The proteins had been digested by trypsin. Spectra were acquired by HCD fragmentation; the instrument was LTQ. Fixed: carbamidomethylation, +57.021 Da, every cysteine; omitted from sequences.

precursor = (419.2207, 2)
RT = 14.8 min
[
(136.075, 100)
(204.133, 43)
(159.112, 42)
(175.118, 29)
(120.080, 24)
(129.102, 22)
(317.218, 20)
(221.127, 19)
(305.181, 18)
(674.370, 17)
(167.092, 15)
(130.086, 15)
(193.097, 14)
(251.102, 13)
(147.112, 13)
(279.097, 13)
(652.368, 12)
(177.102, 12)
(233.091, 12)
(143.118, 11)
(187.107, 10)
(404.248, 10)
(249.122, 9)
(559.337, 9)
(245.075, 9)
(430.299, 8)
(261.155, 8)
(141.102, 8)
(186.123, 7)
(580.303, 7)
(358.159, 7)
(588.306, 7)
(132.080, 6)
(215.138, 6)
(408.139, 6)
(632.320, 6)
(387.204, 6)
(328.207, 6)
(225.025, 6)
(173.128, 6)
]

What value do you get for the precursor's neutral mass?
836.427 Da, i.e. (m/z − 1.00728) × 2.

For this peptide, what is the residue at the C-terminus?
It is lysine (K).

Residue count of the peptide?
Its length is 7 residues.

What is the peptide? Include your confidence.
YDEILGK (prob. 0.99)

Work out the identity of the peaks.
136.08 imm Y | 204.13 y2 | 129.10 y1-H2O | 317.22 y3 | 674.37 y6 | 130.09 y1-NH3 | 251.10 a2 | 147.11 y1 | 279.10 b2 | 187.11 y2-NH3 | 559.34 y5 | 245.08 int DE | 430.30 y4 | 186.12 y2-H2O | 358.16 int DEI | 408.14 b3